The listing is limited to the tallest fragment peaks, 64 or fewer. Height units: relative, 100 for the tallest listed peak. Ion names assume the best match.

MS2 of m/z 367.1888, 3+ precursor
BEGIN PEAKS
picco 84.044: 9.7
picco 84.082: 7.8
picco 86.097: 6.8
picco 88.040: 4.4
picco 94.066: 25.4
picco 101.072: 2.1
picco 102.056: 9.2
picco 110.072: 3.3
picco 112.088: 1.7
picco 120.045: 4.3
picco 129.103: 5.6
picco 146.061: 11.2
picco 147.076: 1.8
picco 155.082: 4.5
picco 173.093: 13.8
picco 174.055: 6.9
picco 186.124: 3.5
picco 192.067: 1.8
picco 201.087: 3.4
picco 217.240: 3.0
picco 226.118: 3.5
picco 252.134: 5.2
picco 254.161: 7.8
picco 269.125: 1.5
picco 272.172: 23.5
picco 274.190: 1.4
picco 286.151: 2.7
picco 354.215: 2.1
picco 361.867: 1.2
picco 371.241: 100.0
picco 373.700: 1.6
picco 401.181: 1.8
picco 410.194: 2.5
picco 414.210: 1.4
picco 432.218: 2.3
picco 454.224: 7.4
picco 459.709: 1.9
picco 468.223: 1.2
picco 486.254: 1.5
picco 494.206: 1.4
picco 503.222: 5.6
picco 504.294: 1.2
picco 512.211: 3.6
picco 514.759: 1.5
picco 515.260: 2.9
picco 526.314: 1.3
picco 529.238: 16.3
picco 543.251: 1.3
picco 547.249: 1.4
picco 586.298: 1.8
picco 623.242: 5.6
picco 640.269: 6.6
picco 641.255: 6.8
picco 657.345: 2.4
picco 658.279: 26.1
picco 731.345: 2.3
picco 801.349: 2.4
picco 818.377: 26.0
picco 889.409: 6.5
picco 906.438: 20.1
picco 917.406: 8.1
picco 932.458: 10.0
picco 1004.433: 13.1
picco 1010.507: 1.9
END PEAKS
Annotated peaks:
immonium E-H2O: 84.044
immonium D: 88.040
immonium Q: 101.072
immonium E: 102.056
immonium R-NH3: 112.088
a2+: 173.093
y3++: 186.124
b2+: 201.087
y2+: 274.190
y3-NH3+: 354.215
y3+: 371.241
internal-REQ: 414.210
b4-H2O+: 468.223
y8++: 514.759
internal-REQD: 529.238
internal-EREQ: 543.251
y8-H2O+: 1010.507
Top hit: AEREQDPRV 0.95
Mods: none
Molecular formula: C44H74N16O17
Precursor mass error: +2.5 ppm
Share of listed intensity explained: 37%
Cleavages seen: 4 of 8
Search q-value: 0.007
Protein match: E3 ubiquitin-protein ligase CHFR (CHFR, Q96EP1)
Order taken from the database: R3-D6, R8-V9

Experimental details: The sample material stems from Homo sapiens. No protease digestion was performed before the peptides were measured. The instrument was orbitrap.